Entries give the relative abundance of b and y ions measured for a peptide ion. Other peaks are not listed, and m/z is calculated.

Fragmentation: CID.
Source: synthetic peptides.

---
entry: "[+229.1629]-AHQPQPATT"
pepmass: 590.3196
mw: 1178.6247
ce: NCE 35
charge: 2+
mass_to_charge: [791.44, 480.27, 566.32, 396.22, 389.20, 530.79, 614.31, 438.27, 444.75, 517.26, 742.37, 221.11, 663.38, 959.53, 301.21, 332.19]
relInt: [1.00, 0.67, 0.47, 0.41, 0.39, 0.31, 0.18, 0.14, 0.11, 0.04, 0.04, 0.03, 0.02, 0.02, 0.01, 0.01]
label: ["b5", "b7(2+)", "b3", "b5(2+)", "y4", "b8(2+)", "y6", "b2", "b6(2+)", "y5", "y7", "y2", "b4", "b7", "b1", "b4(2+)"]

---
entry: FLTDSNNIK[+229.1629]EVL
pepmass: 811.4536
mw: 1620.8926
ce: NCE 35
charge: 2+
mass_to_charge: [745.91, 696.37, 681.38, 717.47, 737.92, 564.27, 631.85, 905.44, 678.31, 944.60, 1145.67, 830.55, 1391.74, 362.21, 477.23, 573.34, 630.85, 792.35, 1058.64, 1260.70, 1262.69, 1361.75, 529.82]
relInt: [1.00, 0.24, 0.16, 0.14, 0.11, 0.06, 0.06, 0.06, 0.05, 0.05, 0.04, 0.03, 0.03, 0.02, 0.02, 0.02, 0.02, 0.02, 0.02, 0.02, 0.02, 0.02, 0.01]
label: ["b11(2+)", "b10(2+)", "y10(2+)", "y4", "y11(2+)", "b5", "b9(2+)", "b8", "b6", "y6", "y8", "y5", "b10", "b3", "b4", "y8(2+)", "y9(2+)", "b7", "y7", "y9", "b9", "y10", "y7(2+)"]

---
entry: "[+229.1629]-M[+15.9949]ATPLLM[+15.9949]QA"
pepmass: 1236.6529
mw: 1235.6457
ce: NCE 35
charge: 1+
mass_to_charge: [872.51, 1019.55, 688.37, 549.29, 1147.61, 759.43, 789.42, 448.24, 860.45, 377.21, 478.23, 365.15]
relInt: [1.00, 0.71, 0.70, 0.65, 0.54, 0.49, 0.13, 0.09, 0.07, 0.05, 0.03, 0.01]
label: ["b6", "b7", "y6", "b3", "b8", "b5", "y7", "b2", "y8", "b1", "y4", "y3"]

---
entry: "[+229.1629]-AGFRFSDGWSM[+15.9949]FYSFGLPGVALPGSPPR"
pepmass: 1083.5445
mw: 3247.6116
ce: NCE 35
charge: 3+
mass_to_charge: [1047.59, 1101.52, 610.33, 1044.98, 942.93, 505.30, 1010.53, 1016.47, 1263.61, 794.45, 1067.55, 1217.70, 1320.15, 899.42, 1451.80, 950.54, 1228.09, 1364.77, 723.41, 817.88, 998.50, 1150.05, 1160.68, 1178.56, 1440.70, 369.22, 627.32, 893.52, 895.50, 954.99, 1253.63, 1340.66, 1537.76, 524.30, 580.84, 744.35, 881.47, 1177.57, 1368.68, 1397.19, 1474.71]
relInt: [1.00, 0.28, 0.23, 0.21, 0.18, 0.16, 0.16, 0.14, 0.14, 0.12, 0.12, 0.12, 0.11, 0.09, 0.09, 0.07, 0.07, 0.07, 0.05, 0.05, 0.05, 0.05, 0.05, 0.05, 0.05, 0.04, 0.04, 0.04, 0.04, 0.04, 0.04, 0.04, 0.04, 0.02, 0.02, 0.02, 0.02, 0.02, 0.02, 0.02, 0.02]
label: ["y11", "b17(2+)", "y6", "b16(2+)", "b14(2+)", "b3", "b7", "b15(2+)", "b21(2+)", "y8", "b8", "y13", "b22(2+)", "b13(2+)", "y15", "y10", "b20(2+)", "y14", "y7", "b12(2+)", "y19(2+)", "b18(2+)", "y12", "b19(2+)", "b25(2+)", "y3", "b9(2+)", "y9", "b6", "y18(2+)", "b9", "b10", "b27(2+)", "y11(2+)", "y12(2+)", "b11(2+)", "y17(2+)", "y22(2+)", "b23(2+)", "b24(2+)", "y27(2+)"]

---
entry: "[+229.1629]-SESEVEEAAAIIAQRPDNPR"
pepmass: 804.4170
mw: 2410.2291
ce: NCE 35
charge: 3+
mass_to_charge: [1013.52, 386.21, 761.39, 1119.07, 754.40, 907.48, 1019.47, 598.29, 983.50, 1070.54, 662.32, 1232.58, 625.85, 696.89, 875.47, 890.43, 377.70, 953.49, 272.17, 441.73, 590.33, 661.37, 939.99, 1090.51, 317.20, 477.25, 533.28, 1048.02, 1066.58, 1161.55, 446.24, 1345.67]
relInt: [1.00, 0.28, 0.23, 0.12, 0.11, 0.09, 0.09, 0.08, 0.08, 0.08, 0.07, 0.07, 0.05, 0.05, 0.05, 0.05, 0.04, 0.04, 0.03, 0.03, 0.03, 0.03, 0.03, 0.03, 0.02, 0.02, 0.02, 0.02, 0.02, 0.02, 0.01, 0.01]
label: ["b17(2+)", "y3", "b5", "b19(2+)", "y6", "b15(2+)", "b7", "y5", "y18(2+)", "b18(2+)", "b4", "b10", "y11(2+)", "y13(2+)", "y16(2+)", "b6", "y6(2+)", "y8", "y2", "y7(2+)", "y10(2+)", "y12(2+)", "y17(2+)", "b8", "b1", "y8(2+)", "b3", "y19(2+)", "y9", "b9", "b2", "b11"]

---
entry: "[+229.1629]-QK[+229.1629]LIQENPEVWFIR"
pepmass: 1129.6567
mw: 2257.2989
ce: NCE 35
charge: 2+
mass_to_charge: [1198.76, 819.48, 1060.56, 1538.89, 1312.80, 720.42, 715.49, 941.65, 769.95, 1317.66, 946.51, 828.57, 951.05, 1543.83, 1637.96, 1069.71, 986.06, 1430.74, 621.35, 656.90, 912.52, 1189.60, 1901.08, 1042.60, 1824.04, 1971.11, 435.27, 772.42, 849.46, 358.23, 659.33, 473.76, 705.43, 1409.85]
relInt: [1.00, 0.89, 0.88, 0.85, 0.82, 0.80, 0.77, 0.74, 0.72, 0.67, 0.64, 0.53, 0.49, 0.47, 0.46, 0.44, 0.35, 0.34, 0.33, 0.32, 0.26, 0.24, 0.21, 0.18, 0.16, 0.12, 0.09, 0.07, 0.06, 0.05, 0.04, 0.02, 0.02, 0.02]
label: ["b6", "b10(2+)", "y8", "b9", "b7", "y5", "b2", "b4", "b9(2+)", "y10", "y7", "b3", "y13(2+)", "y12", "b10", "b5", "b12(2+)", "y11", "y4", "b7(2+)", "b11(2+)", "y9", "y13", "b13(2+)", "b11", "b12", "y3", "y12(2+)", "y6", "b1", "y10(2+)", "y7(2+)", "b8(2+)", "b8"]

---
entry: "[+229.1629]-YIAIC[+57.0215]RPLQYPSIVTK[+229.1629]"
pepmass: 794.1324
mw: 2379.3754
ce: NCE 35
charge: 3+
mass_to_charge: [994.58, 873.56, 938.04, 902.52, 754.42, 845.98, 577.35, 672.89, 477.32, 576.39, 393.23, 690.44, 952.54, 506.32, 1036.62, 503.79, 1103.62, 376.28, 776.51, 1003.06, 1374.82, 689.48, 850.47, 1006.57, 765.96, 1507.83, 608.86, 802.94, 1344.77, 1216.71, 437.28, 687.91, 518.82, 1164.68, 1904.07, 552.32, 1805.00]
relInt: [1.00, 0.76, 0.75, 0.53, 0.50, 0.43, 0.41, 0.41, 0.33, 0.32, 0.31, 0.27, 0.26, 0.24, 0.20, 0.19, 0.18, 0.16, 0.16, 0.15, 0.15, 0.14, 0.08, 0.08, 0.07, 0.07, 0.06, 0.06, 0.06, 0.04, 0.03, 0.03, 0.02, 0.02, 0.02, 0.01, 0.01]
label: ["y15(2+)", "y6", "y14(2+)", "y13(2+)", "b10(2+)", "y12(2+)", "b3", "b9(2+)", "y2", "y3", "b1", "b4", "b14(2+)", "b2", "y7", "b6(2+)", "b7", "y1", "y5", "b15(2+)", "y10", "y4", "b5", "b6", "y11(2+)", "b10", "b8(2+)", "b11(2+)", "b9", "b8", "y6(2+)", "y10(2+)", "y7(2+)", "y8", "b14", "b7(2+)", "b13"]

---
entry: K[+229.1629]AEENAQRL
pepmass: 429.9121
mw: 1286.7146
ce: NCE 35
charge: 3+
mass_to_charge: [416.26, 401.22, 578.82, 344.20, 487.30, 601.34, 558.34, 288.20, 301.17, 365.70, 436.74, 500.77, 279.68, 687.39, 730.38, 215.15, 429.30, 244.15, 132.10, 465.74]
relInt: [1.00, 0.59, 0.55, 0.45, 0.44, 0.44, 0.38, 0.37, 0.32, 0.29, 0.29, 0.24, 0.23, 0.17, 0.10, 0.08, 0.06, 0.04, 0.03, 0.01]
label: ["y3", "b5(2+)", "b8(2+)", "b4(2+)", "y4", "y5", "b3", "y2", "y5(2+)", "y6(2+)", "b6(2+)", "b7(2+)", "b3(2+)", "b4", "y6", "b2(2+)", "b2", "y4(2+)", "y1", "y8(2+)"]

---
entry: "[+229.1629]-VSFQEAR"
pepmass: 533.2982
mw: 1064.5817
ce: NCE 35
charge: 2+
mass_to_charge: [820.44, 246.16, 737.36, 691.40, 891.48, 329.24, 563.34, 175.12, 416.27, 650.33, 503.26]
relInt: [1.00, 0.76, 0.25, 0.21, 0.17, 0.14, 0.12, 0.11, 0.08, 0.03, 0.02]
label: ["b5", "y2", "y6", "b4", "b6", "b1", "b3", "y1", "b2", "y5", "y4"]

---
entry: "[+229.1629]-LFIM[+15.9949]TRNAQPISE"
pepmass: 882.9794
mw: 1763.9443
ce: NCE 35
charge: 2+
mass_to_charge: [851.49, 765.94, 809.45, 660.87, 709.39, 445.23, 1320.73, 343.25, 490.32, 596.84, 603.41, 711.86, 750.44, 758.37, 1015.52]
relInt: [1.00, 0.07, 0.07, 0.06, 0.04, 0.03, 0.03, 0.02, 0.02, 0.01, 0.01, 0.01, 0.01, 0.01, 0.01]
label: ["b5", "b11(2+)", "b12(2+)", "b9(2+)", "b10(2+)", "y4", "b9", "b1", "b2", "b8(2+)", "b3", "y12(2+)", "b4", "y7", "y9"]

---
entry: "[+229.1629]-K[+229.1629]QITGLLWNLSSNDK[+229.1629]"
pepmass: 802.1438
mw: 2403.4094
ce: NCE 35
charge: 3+
mass_to_charge: [756.97, 606.91, 779.41, 550.37, 1006.54, 813.51, 857.03, 1015.08, 692.38, 892.49, 699.95, 376.28, 493.82, 1192.62, 1212.81, 605.35, 957.56, 1099.72, 900.54, 465.31, 491.30, 1305.70, 1398.89, 358.25, 414.79, 587.43, 828.57, 929.62, 986.64, 596.81, 715.49, 446.75, 653.35, 738.41, 1475.81, 1512.93, 1576.85]
relInt: [1.00, 0.98, 0.84, 0.82, 0.50, 0.47, 0.46, 0.43, 0.41, 0.41, 0.37, 0.31, 0.28, 0.25, 0.20, 0.18, 0.12, 0.12, 0.11, 0.09, 0.08, 0.05, 0.05, 0.04, 0.04, 0.04, 0.04, 0.04, 0.04, 0.03, 0.03, 0.01, 0.01, 0.01, 0.01, 0.01, 0.01]
label: ["b9(2+)", "b7(2+)", "y5", "b6(2+)", "y7", "b10(2+)", "b11(2+)", "b14(2+)", "y4", "y6", "b8(2+)", "y1", "b5(2+)", "y8", "b7", "y3", "b13(2+)", "b6", "b12(2+)", "b4(2+)", "y2", "y9", "b8", "b2(2+)", "b3(2+)", "b1", "b3", "b4", "b5", "y8(2+)", "b2", "y6(2+)", "y9(2+)", "y11(2+)", "y11", "b9", "y12"]

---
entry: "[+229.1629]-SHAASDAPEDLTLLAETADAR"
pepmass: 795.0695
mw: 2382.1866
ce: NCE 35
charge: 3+
mass_to_charge: [662.31, 825.93, 733.35, 861.45, 925.97, 846.43, 976.49, 769.39, 712.85, 605.78, 533.27, 959.52, 1012.01, 432.22, 869.43, 1069.53, 361.18, 1060.56, 1105.04, 246.16, 399.70, 757.89, 483.75, 644.84, 435.22, 1514.77, 342.19, 548.27, 709.36, 798.39, 1288.67, 454.26, 530.79, 596.34, 894.44, 929.96, 1095.53, 1210.55, 1323.64]
relInt: [1.00, 0.99, 0.84, 0.80, 0.57, 0.53, 0.49, 0.47, 0.45, 0.35, 0.23, 0.19, 0.19, 0.18, 0.18, 0.18, 0.16, 0.14, 0.14, 0.11, 0.10, 0.08, 0.07, 0.07, 0.06, 0.04, 0.02, 0.02, 0.02, 0.02, 0.02, 0.01, 0.01, 0.01, 0.01, 0.01, 0.01, 0.01, 0.01]
label: ["y6", "b14(2+)", "y7", "b15(2+)", "b16(2+)", "y8", "b17(2+)", "b13(2+)", "b12(2+)", "b10(2+)", "y5", "y9", "b18(2+)", "y4", "b7", "b19(2+)", "y3", "y10", "b20(2+)", "y2", "b6(2+)", "y14(2+)", "b8(2+)", "y12(2+)", "b7(2+)", "y14", "b5(2+)", "b9(2+)", "y13(2+)", "b6", "y12", "b2", "y10(2+)", "b4", "y17(2+)", "y18(2+)", "b9", "b10", "b11"]